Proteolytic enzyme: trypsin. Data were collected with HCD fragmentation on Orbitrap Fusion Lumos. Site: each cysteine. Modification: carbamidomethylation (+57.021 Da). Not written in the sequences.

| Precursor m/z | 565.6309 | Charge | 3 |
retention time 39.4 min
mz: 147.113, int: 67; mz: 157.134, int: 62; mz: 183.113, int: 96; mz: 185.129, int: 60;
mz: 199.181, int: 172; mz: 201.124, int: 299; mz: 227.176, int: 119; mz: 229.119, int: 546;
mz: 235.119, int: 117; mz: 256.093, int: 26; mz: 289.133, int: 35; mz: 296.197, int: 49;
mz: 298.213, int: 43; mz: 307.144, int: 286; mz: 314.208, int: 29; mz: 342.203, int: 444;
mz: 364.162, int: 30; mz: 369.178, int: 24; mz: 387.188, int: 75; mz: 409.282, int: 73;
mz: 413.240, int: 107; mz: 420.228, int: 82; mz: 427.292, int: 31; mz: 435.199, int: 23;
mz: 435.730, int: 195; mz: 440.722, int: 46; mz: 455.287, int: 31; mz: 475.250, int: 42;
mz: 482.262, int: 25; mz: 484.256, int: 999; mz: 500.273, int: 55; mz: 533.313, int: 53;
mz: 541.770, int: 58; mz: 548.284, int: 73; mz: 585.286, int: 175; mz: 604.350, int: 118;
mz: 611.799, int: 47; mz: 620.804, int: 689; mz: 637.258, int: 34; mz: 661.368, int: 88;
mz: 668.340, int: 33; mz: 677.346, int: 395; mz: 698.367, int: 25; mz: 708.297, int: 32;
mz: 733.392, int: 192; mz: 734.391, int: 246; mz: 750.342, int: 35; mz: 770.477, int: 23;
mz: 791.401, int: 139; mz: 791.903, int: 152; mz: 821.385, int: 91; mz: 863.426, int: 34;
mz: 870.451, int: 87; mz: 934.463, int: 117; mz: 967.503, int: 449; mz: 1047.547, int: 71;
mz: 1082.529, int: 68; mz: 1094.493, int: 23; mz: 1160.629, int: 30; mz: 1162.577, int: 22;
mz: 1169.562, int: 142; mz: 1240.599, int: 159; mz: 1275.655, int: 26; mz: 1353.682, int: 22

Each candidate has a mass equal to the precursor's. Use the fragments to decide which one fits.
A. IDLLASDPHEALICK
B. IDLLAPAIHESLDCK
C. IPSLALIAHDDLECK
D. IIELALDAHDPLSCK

The answer is A. b and y ions matched: 24 for A, 13 for B, 3 for C and 4 for D.

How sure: 99%
Peaks accounted for: y1 at 147.113, int(LA-CO) at 157.134, int(LA) at 185.129, int(LL-CO) at 199.181, a2 at 201.124, int(LL) at 227.176, b2 at 229.119, int(PH) at 235.119, y2-H2O at 289.133, int(LLA) at 298.213, y2 at 307.144, a3 at 314.208, b3 at 342.203, int(PHE) at 364.162, int(LASD) at 387.188, int(DLLA) at 413.240, y3 at 420.228, a4 at 427.292, int(PHEA) at 435.199, y7 2+ at 435.730, b4 at 455.287, y8-H2O 2+ at 475.250, y8 2+ at 484.256, y4 at 533.313, y9 2+ at 541.770, int(PHEAL) at 548.284, y10 2+ at 585.286, y5 at 604.350, y11-H2O 2+ at 611.799, y11 2+ at 620.804, int(PHEALI) at 661.368, y12-H2O 2+ at 668.340, y12 2+ at 677.346, y6 at 733.392, y14 2+ at 791.401, y14 2+ isotope at 791.903, y7 at 870.451, y8 at 967.503, y9 at 1082.529, b11 at 1162.577, y10 at 1169.562, y11 at 1240.599, b12 at 1275.655, y12 at 1353.682